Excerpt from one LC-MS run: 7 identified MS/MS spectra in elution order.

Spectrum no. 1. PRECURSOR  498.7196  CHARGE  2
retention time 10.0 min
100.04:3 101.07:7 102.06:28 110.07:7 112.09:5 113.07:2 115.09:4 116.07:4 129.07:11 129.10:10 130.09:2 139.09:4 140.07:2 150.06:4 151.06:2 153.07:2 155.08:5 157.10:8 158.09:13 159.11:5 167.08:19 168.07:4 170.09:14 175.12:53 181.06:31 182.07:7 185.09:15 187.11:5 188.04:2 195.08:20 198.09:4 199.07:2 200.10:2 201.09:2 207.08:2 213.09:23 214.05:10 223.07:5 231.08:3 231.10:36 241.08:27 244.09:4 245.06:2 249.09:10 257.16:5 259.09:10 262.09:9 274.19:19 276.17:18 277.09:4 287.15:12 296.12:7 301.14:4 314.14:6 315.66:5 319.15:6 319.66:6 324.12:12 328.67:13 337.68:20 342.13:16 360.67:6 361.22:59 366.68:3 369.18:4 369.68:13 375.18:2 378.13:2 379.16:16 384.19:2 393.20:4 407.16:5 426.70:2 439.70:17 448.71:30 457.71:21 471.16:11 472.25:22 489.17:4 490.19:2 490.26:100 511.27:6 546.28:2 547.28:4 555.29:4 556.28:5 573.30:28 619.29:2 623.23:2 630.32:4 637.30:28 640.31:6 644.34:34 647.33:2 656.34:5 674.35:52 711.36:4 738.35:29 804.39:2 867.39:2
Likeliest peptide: EETM(+15.99)ESVR (prob. 0.99)
Modified residues: oxidation on M4
Chemical formula: C38H65N11O18S
Bond coverage: 7 of 7
Marked peaks:
490.26 → y4
361.22 → y3
175.12 → y1
674.35 → y6-CH4SO
231.10 → a2
738.35 → y6
573.30 → y5-CH4SO
637.30 → y5
102.06 → a1
241.08 → b2-H2O
472.25 → y4-H2O
337.68 → y6-CH4SO 2+
274.19 → y2
342.13 → b3-H2O
369.68 → y6 2+
158.09 → y1-NH3
287.15 → y5-CH4SO 2+
259.09 → b2
249.09 → internal TM(+15.99)
360.67 → y6-H2O 2+
319.15 → y5 2+
187.11 → internal SV
159.11 → internal SV-CO
112.09 → R-NH3 immonium
257.16 → y2-NH3
489.17 → b4-H2O
277.09 → internal M(+15.99)E
231.08 → internal TM(+15.99)-H2O
378.13 → internal ETM(+15.99)
867.39 → y7
619.29 → y5-H2O

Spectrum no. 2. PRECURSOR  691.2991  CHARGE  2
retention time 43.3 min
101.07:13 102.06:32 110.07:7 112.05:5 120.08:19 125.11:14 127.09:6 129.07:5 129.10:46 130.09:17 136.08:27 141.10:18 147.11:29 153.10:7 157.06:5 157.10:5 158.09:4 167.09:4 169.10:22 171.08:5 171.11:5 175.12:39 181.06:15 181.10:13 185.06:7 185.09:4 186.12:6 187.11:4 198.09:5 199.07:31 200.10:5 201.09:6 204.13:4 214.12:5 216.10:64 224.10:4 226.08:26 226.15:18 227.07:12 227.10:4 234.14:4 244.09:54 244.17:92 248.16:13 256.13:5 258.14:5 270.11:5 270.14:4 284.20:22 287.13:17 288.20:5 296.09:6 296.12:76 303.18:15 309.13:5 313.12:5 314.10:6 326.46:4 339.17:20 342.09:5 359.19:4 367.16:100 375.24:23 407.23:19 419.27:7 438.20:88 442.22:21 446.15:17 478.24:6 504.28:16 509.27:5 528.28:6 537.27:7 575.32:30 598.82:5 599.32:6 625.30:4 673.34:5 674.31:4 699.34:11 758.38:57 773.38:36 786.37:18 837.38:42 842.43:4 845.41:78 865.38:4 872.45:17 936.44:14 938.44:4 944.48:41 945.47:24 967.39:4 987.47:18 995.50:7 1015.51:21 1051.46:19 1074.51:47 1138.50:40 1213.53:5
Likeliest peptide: NESDVM(+15.99)DAESLR (prob. 0.99)
Modified residues: oxidation on M6
Chemical formula: C53H88N16O25S
Bond coverage: 9 of 11
Marked peaks:
216.10 → a2
244.09 → b2
1074.51 → y10-CH4SO
837.38 → y7
1138.50 → y10
175.12 → y1
773.38 → y7-CH4SO
102.06 → E immonium
575.32 → y5
226.08 → b2-H2O
375.24 → y3
1051.46 → y9
987.47 → y9-CH4SO
446.15 → b4
872.45 → y8-CH4SO
504.28 → y4
936.44 → y8
227.07 → b2-NH3
314.10 → b3-NH3
313.12 → b3-H2O
288.20 → y2
158.09 → y1-NH3

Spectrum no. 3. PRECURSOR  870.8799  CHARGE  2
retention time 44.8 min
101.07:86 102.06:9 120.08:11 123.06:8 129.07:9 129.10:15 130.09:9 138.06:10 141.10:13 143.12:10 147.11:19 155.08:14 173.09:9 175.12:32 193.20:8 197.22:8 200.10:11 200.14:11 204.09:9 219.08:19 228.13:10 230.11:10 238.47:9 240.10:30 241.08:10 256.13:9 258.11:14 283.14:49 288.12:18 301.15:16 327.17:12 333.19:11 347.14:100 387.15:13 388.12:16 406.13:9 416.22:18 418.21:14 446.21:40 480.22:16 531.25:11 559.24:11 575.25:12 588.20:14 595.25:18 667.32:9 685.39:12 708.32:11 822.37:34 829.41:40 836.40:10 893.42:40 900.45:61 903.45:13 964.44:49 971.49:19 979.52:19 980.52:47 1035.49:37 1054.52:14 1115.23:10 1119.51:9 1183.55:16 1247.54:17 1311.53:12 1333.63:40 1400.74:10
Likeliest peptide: ATQEEM(+15.99)AAANIDM(+15.99)ASR (prob. 0.99)
Modified residues: oxidation on M6 and oxidation on M13
Chemical formula: C67H113N21O29S2
Bond coverage: 12 of 15
Marked peaks:
101.07 → Q immonium
900.45 → y9-CH4SO
964.44 → y9
283.14 → b3-H2O
893.42 → y8
829.41 → y8-CH4SO
1035.49 → y10
822.37 → y7
175.12 → y1
971.49 → y10-CH4SO
416.22 → y4-CH4SO
595.25 → y5
388.12 → internal EEM(+15.99)-H2O
301.15 → b3
480.22 → y4
155.08 → b2-H2O
387.15 → internal QEE
531.25 → y5-CH4SO
333.19 → y3
559.24 → b5
708.32 → y6
102.06 → E immonium
173.09 → b2
406.13 → internal EEM(+15.99)

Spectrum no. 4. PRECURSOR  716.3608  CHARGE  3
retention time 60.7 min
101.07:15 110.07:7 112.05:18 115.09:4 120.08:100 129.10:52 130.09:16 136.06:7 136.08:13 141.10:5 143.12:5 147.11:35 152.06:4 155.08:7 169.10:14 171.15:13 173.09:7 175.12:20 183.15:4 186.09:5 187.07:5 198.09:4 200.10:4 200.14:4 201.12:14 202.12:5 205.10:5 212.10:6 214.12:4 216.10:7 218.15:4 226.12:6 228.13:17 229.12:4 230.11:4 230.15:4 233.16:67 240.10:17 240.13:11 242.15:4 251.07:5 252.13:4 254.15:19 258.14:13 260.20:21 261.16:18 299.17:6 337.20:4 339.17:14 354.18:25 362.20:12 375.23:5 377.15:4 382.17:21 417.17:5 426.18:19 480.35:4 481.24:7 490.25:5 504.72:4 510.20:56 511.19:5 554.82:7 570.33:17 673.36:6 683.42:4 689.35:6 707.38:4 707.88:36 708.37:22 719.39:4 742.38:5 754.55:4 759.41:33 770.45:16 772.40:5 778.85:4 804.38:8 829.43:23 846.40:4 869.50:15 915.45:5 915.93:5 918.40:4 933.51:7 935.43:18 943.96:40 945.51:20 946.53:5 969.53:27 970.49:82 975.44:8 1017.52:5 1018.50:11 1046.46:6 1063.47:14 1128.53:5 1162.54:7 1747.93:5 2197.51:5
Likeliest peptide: LFGGDGGGGASSSKPLPSNVSQK (prob. 0.90)
Modified residues: none
Chemical formula: C91H147N27O33
Bond coverage: 8 of 22
Marked peaks:
120.08 → F immonium
233.16 → a2
129.10 → y1-H2O
943.96 → y21 2+
147.11 → y1
759.41 → y7
969.53 → y9
829.43 → y18 2+
261.16 → b2
130.09 → y1-NH3
101.07 → Q immonium
258.14 → y2-NH3
362.20 → y3
173.09 → y3-NH3 2+
216.10 → internal GAS
772.40 → y16 2+
186.09 → internal GGA
742.38 → y7-NH3
915.45 → y20 2+
198.09 → internal GAS-H2O

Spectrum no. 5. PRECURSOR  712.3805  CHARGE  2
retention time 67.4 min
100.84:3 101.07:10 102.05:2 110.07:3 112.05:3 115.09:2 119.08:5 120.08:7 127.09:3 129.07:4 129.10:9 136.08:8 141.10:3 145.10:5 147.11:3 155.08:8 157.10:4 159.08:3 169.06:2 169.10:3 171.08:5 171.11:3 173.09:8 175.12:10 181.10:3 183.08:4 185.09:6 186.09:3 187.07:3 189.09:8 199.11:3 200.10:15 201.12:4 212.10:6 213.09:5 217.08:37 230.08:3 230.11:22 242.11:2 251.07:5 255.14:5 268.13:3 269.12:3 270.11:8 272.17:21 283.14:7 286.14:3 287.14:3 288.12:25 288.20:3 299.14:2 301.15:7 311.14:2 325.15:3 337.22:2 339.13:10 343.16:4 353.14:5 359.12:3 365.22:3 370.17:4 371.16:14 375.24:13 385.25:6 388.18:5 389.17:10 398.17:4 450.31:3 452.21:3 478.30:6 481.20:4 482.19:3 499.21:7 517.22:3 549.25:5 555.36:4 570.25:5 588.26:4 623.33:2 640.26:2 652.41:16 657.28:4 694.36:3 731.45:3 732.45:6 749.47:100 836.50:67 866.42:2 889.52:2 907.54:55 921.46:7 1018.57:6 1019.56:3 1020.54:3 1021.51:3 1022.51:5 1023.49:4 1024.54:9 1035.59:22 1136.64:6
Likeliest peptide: TDATQASPPGLLPR (prob. 0.99)
Modified residues: none
Chemical formula: C61H102N18O21
Bond coverage: 11 of 13
Marked peaks:
749.47 → y7
836.50 → y8
907.54 → y9
217.08 → b2
288.12 → b3
230.11 → internal TQ
1035.59 → y10
272.17 → y2
652.41 → y6
200.10 → internal QA
371.16 → b4-H2O
375.24 → y7 2+
101.07 → Q immonium
389.17 → b4
175.12 → y1
270.11 → b3-H2O
189.09 → a2
155.08 → internal PG
173.09 → internal AT
283.14 → internal ATQ-H2O
301.15 → internal ATQ
499.21 → b5-H2O
1136.64 → y11
1018.57 → y10-NH3
478.30 → internal PPGLL
385.25 → y3
185.09 → internal SP
212.10 → internal TQ-H2O
145.10 → internal AT-CO
570.25 → b6-H2O
255.14 → y2-NH3
388.18 → internal TQAS
555.36 → y5
588.26 → b6
157.10 → internal SP-CO
657.28 → b7-H2O
365.22 → internal PPGL
517.22 → b5
269.12 → internal QAS-H2O
159.08 → internal AS
171.11 → internal GL
187.07 → internal DA
127.09 → internal PG-CO
287.14 → internal QAS
889.52 → y9-H2O

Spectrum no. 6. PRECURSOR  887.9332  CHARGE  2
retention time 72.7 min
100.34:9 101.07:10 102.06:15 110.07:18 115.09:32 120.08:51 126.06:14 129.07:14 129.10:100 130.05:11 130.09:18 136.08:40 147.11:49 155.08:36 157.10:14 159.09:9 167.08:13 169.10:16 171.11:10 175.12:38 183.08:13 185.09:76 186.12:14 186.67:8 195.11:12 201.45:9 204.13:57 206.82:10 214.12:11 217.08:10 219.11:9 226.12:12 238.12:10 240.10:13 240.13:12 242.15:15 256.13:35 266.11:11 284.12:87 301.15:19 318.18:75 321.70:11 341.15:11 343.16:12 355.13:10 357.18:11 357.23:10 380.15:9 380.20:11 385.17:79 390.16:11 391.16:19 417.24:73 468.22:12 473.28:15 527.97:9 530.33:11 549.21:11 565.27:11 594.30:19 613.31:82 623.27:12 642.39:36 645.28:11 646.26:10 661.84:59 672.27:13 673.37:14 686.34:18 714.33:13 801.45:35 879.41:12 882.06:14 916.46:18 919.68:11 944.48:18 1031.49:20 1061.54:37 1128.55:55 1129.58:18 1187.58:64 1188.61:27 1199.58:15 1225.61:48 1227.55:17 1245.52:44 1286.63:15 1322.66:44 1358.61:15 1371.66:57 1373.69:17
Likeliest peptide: FAGDVSHSEDSLIVNGK (prob. 0.99)
Modified residues: none
Chemical formula: C76H119N21O28
Bond coverage: 8 of 16
Marked peaks:
129.10 → y1-H2O
318.18 → y3
417.24 → y4
204.13 → y2
120.08 → F immonium
147.11 → y1
1245.52 → b12
1061.54 → y10
301.15 → y3-NH3
391.16 → b4
130.09 → y1-NH3
110.07 → H immonium
1227.55 → b12-H2O
102.06 → E immonium
1358.61 → b13
186.12 → y2-H2O
714.33 → b7
879.41 → prec-NH3 2+
623.27 → b12 2+
343.16 → internal AGDV
530.33 → y5
219.11 → b2

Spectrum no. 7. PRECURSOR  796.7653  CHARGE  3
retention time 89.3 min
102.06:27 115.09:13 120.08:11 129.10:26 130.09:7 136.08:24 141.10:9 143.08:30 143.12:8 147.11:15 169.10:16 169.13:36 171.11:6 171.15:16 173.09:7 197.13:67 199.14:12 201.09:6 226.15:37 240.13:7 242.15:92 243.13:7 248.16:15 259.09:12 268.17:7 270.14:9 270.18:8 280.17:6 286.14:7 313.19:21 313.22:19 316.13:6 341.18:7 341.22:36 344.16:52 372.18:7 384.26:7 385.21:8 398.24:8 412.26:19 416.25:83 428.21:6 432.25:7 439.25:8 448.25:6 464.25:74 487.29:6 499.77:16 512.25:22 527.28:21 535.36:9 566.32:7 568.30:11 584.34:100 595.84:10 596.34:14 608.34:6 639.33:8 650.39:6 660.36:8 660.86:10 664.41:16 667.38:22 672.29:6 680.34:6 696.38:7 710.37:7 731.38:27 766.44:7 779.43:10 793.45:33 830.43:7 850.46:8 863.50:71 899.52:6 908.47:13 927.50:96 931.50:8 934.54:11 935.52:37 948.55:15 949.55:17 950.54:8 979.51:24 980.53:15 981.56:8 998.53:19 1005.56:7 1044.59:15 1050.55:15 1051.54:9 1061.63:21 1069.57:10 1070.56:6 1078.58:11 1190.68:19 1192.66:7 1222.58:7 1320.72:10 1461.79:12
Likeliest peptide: AAVVADPKPVLEEAAPVM(+15.99)PAPATK (prob. 0.99)
Modified residues: oxidation on M18
Chemical formula: C107H178N26O33S
Bond coverage: 17 of 23
Marked peaks:
584.34 → y6
927.50 → y9
242.15 → b3
416.25 → y4
464.25 → y9 2+
863.50 → y9-CH4SO
197.13 → internal PV
344.16 → internal PVM(+15.99)
226.15 → internal PK
169.13 → internal PV-CO
341.22 → b4
143.08 → b2
102.06 → E immonium
731.38 → y7
129.10 → y1-H2O
512.25 → internal PVM(+15.99)PA
667.38 → y7-CH4SO
527.28 → b6
1061.63 → b11
998.53 → y10
412.26 → b5
1190.68 → b12
313.22 → a4
949.55 → b10 isotope
664.41 → internal PKPVLE
499.77 → y10 2+
169.10 → internal AP
171.15 → internal VV-CO
248.16 → y2
980.53 → y10-H2O
147.11 → y1
948.55 → b10
596.34 → b12 2+ isotope
115.09 → a2
1461.79 → b15
199.14 → internal VV
259.09 → internal EE
568.30 → internal PVLEE
595.84 → b12 2+
660.86 → b13 2+ isotope
1069.57 → y11
141.10 → internal AP-CO
535.36 → internal PKPVL
270.14 → internal PAT
385.21 → internal VVAD
639.33 → internal PVLEEA
143.12 → internal AV-CO
660.36 → b13 2+
931.50 → y18 2+
270.18 → internal AVV
439.25 → internal PVLE
398.24 → y4-H2O
766.44 → y8-CH4SO
432.25 → y9-CH4SO 2+
243.13 → internal LE
341.18 → internal DPK
130.09 → y1-NH3
372.18 → internal LEE
384.26 → a5
173.09 → internal AT
240.13 → internal AAP
268.17 → internal APV
286.14 → internal VAD
316.13 → internal M(+15.99)PA
201.09 → internal EA
171.11 → internal AV
487.29 → y5

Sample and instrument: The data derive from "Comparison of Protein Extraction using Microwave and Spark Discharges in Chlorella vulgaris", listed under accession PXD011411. The material is from Chlorella vulgaris. The sample: material: whole cells; treatment: spark discharge; extract: pellet; time: directly processed. For digestion, trypsin was used. How were the spectra acquired? On Q Exactive, using HCD.